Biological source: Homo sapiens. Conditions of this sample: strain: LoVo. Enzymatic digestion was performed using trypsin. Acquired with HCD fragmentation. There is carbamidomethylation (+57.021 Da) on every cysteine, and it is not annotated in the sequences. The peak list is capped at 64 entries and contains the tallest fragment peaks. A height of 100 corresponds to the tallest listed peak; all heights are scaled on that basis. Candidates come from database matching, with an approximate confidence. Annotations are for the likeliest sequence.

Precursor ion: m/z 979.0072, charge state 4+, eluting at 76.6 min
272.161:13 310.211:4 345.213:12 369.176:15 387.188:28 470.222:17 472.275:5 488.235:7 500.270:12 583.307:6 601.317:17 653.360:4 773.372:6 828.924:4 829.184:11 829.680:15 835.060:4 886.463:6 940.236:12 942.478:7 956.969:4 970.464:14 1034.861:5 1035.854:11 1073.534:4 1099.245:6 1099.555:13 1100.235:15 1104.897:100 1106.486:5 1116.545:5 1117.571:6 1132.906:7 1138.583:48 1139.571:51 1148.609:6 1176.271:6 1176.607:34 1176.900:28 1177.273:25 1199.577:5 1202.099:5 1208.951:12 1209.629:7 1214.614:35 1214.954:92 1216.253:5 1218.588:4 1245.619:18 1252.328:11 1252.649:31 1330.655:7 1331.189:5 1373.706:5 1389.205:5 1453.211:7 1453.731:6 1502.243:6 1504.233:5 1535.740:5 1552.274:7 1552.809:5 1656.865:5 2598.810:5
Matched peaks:
y3 +TPK: 345.213
y7: 773.372
y8 +L: 886.463
y11 +EVM: 1245.619
y12 +K: 1373.706
y18^2: 1073.534
y20^2 +EK: 1202.099
y22^2 +KE: 1330.655
y25^2 +VED: 1502.243
y26^3 +V: 1034.861
y28^2 +PI: 1656.865
y28^3: 1104.897
y29^3 +T: 1138.583
y30^3 +L: 1176.271
y31^3 +D: 1214.614
y32^3 +I: 1252.328
b3 +SAI: 272.161
b4 +D: 387.188
b5 +L: 500.270
b6 +T: 601.317
y10-NH3: 1099.555
b4-H2O: 369.176
b6-H2O: 583.307
a5: 472.275
int. PIV: 310.211
y31^3+i: 1214.954
First choice: SAIDLTPIVVEDKEEKKEEEEKKEVMLQNGETPK (0.90)
Elemental formula: C168H282N42O62S | Calculated monoisotopic mass: 3911.9925 Da | Error: +1.8 ppm | Explained intensity: 54% | Bond coverage: 15 of 33 | Source protein: Chromodomain-helicase-DNA-binding protein 4 (CHD4, Q14839) | Position in protein: 1648-1681 | Precursor neutral mass: 3912.000 Da | Residues the ladder does not order: S1-A2, P7-I8, V10-D12, K13-E14, E15-K16, K17-K22, E24-M26, Q28-E31, T32-K34